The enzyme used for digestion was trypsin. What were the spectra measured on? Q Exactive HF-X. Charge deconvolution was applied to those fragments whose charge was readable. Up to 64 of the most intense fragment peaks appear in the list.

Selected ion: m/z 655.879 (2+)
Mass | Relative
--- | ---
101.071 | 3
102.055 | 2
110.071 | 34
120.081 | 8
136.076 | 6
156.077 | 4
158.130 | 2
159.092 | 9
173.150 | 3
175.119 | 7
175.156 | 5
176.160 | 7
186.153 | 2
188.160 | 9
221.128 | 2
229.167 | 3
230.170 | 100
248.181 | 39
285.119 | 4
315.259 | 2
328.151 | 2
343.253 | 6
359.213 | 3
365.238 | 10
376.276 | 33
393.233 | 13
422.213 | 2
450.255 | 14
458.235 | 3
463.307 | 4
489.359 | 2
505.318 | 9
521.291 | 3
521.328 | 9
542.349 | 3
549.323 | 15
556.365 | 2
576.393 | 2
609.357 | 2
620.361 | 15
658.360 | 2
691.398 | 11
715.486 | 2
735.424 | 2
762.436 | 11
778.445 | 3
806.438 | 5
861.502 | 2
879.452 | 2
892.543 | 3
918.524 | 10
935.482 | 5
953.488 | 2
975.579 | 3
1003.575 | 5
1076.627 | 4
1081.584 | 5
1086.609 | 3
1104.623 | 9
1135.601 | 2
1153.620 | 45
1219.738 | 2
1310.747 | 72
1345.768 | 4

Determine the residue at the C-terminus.
K = lysine.

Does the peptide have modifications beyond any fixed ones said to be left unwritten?
Yes, the peptide has a TMT 6/10/11-plex tag on the N-terminus and a TMT 6/10/11-plex tag on K7.

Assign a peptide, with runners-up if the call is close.
(tmt)-YGVAWEK(tmt), very strong

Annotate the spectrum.
230.170 [intact tag], 1310.747 [prec], 376.276 [y_1], 549.323 [b_3], 620.361 [b_4], 450.255 [b_2], 393.233 [b_1], 691.398 [y_3], 762.436 [y_4], 365.238 [a_1], 918.524 [y_6], 505.318 [y_2], 521.328 [a_3], 159.092 [W immonium], 136.076 [Y immonium], 935.482 [b_6], 806.438 [b_5], 778.445 [a_5], 861.502 [y_5], 102.055 [E immonium]

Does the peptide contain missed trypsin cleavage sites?
Zero.